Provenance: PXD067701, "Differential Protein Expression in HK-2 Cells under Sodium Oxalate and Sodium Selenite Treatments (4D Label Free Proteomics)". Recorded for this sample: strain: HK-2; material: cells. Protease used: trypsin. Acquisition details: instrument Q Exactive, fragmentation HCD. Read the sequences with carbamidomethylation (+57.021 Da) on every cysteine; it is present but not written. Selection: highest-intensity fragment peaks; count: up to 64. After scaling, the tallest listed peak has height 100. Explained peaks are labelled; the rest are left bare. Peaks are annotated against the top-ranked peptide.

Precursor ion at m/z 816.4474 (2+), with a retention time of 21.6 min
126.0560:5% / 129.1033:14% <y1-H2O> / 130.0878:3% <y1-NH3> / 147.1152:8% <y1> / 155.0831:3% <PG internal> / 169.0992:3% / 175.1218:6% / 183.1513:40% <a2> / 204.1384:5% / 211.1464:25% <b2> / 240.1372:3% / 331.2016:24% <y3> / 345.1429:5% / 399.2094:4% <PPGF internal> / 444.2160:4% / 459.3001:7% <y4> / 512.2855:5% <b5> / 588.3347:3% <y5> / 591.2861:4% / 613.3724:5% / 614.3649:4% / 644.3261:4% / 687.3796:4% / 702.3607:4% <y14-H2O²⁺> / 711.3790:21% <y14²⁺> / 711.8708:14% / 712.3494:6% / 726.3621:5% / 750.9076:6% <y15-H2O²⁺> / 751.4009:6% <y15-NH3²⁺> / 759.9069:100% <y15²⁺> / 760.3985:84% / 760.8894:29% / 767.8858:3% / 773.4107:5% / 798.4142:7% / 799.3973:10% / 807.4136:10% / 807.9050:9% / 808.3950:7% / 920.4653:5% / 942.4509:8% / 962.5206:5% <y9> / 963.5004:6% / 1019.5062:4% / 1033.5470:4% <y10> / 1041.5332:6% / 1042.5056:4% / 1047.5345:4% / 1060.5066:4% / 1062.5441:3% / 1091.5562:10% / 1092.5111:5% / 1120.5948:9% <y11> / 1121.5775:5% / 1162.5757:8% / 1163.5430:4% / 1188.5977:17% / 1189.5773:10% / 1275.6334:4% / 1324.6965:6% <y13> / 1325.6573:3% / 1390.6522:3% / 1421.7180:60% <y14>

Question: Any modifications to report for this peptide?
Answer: Negative.

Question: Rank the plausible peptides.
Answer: LPPGFSASSTVEKPSK (0.99)

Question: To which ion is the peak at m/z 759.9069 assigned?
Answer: m/z 759.9069 represents y15²⁺, namely the last 15 residues (PPGFSASSTVEKPSK), charge 2+.

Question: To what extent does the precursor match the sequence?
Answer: Theoretical m/z 816.4356; mass error +14.5 ppm.